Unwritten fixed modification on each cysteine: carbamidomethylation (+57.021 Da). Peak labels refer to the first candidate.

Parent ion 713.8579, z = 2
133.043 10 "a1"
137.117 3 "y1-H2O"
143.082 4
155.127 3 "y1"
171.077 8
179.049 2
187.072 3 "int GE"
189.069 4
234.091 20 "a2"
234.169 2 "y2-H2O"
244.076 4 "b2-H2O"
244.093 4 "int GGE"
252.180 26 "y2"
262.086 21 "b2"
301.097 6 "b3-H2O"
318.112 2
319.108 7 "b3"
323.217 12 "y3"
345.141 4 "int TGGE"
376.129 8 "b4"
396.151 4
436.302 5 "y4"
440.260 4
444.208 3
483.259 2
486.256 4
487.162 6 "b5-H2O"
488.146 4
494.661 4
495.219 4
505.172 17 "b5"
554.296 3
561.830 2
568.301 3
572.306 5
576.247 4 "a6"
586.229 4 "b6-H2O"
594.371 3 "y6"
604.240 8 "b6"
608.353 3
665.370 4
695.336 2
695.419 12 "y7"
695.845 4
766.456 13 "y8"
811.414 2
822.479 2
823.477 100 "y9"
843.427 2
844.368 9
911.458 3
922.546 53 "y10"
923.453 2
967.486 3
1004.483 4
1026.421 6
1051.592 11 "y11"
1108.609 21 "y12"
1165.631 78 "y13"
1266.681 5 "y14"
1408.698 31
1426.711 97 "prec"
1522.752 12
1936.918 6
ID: CTGGEVGATSALAPK[Label:13C(6)15N(2)] [99%]
Modified residues: a heavy SILAC label on K15
Elemental formula: C52[13C]6H99N15[15N]2O22S
Mass error: -0.1 ppm
Matched intensity: 78%
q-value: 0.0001
Organism: Homo sapiens
Measured neutral mass: 1425.701 Da

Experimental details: organism=Homo sapiens. Experimental condition: strain: Jurkat T cells with heavy-labelled Raji B cells; material: PD-1-OST affinity-purified complexes from cell lysate; extract: Strep-Tactin affinity purification. The protein sample was treated with trypsin for digestion. For these measurements the instrument was Orbitrap Fusion Lumos. Charge deconvolution was applied to those fragments whose charge was readable.